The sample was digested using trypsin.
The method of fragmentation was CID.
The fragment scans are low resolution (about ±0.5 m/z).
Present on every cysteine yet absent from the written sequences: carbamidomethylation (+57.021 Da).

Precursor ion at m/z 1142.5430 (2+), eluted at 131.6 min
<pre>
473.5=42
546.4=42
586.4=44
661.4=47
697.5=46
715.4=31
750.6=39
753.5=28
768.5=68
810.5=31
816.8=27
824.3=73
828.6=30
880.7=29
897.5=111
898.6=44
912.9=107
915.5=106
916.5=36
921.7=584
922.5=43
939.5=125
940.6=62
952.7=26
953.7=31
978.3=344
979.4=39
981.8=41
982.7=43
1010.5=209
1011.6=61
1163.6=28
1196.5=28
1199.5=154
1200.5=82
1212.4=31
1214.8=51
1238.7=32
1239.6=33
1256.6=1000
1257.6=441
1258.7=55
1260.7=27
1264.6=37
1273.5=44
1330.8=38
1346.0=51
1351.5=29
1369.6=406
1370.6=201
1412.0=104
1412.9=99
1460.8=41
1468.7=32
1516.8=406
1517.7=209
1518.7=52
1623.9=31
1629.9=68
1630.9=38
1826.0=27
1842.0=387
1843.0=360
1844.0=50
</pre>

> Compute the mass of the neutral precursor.
Neutral mass: 2283.071 Da; formula: (m/z − 1.00728) × 2.

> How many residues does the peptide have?
Its length is 20 residues.

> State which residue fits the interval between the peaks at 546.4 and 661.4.
The step is 115.0; aspartate (D) has residue mass 115.0 and matches it.

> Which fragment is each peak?
y5	546.4
y6 +D	661.4
y7 +Y	824.3
y8 +D	939.5
y10 +EM	1199.5
y11 +G	1256.6
y12 +I	1369.6
y13 +F	1516.8
y14 +L	1629.9
y16 +PD	1842.0
y16²⁺	921.7
y17²⁺ +L	978.3
b7	768.5
b8 +F	915.5
b11 +IGE	1214.8
b13 +MD	1460.8
b14 +Y	1623.9
b16 +DS	1826.0
y11-NH3	1239.6
y12-H2O	1351.5
b7-H2O	750.6
b8-H2O	897.5
b9-H2O	1010.5
y16-H2O²⁺ or y16-NH3²⁺	912.9
b8-H2O 13C	898.6
b8 13C	916.5
y8 13C	940.6
b9-H2O 13C	1011.6
y10 13C	1200.5
y11 13C	1257.6
y12 13C	1370.6
y13 13C	1517.7
y14 13C	1630.9
y16 13C	1843.0

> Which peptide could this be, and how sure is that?
1. TVELPDLFIGEMDYDSNTPK (very high)

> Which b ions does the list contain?
b7, b8, b11, b13, b14 and b16.